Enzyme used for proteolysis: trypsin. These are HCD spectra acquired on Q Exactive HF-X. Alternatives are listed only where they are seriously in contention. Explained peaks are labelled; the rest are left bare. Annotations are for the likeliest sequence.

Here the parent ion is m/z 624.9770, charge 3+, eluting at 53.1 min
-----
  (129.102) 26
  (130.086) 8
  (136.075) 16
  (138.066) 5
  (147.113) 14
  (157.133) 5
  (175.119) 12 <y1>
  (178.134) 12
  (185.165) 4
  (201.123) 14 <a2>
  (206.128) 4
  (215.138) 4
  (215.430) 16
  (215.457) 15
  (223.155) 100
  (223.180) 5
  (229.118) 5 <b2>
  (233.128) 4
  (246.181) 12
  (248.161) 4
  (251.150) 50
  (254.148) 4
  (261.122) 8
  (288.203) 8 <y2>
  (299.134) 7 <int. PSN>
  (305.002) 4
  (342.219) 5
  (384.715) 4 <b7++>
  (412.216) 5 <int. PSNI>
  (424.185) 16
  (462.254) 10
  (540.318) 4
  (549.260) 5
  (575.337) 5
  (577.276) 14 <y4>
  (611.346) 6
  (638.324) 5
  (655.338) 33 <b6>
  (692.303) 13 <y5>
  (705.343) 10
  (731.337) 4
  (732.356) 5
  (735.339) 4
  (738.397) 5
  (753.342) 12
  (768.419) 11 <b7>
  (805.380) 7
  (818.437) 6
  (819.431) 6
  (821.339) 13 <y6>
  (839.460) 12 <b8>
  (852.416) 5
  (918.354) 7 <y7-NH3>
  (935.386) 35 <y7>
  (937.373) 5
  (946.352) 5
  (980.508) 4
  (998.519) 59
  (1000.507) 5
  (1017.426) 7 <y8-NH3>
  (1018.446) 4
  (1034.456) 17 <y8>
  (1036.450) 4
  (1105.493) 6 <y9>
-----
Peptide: DLKPSNIAVNEDC(cam)ELR
P(correct): 99%
Runners-up: -
Chemical formula: C77H129N23O29S | Mass error: +2.4 ppm | Explained intensity: 30% | Backbone bonds with an ion: 10 of 15 | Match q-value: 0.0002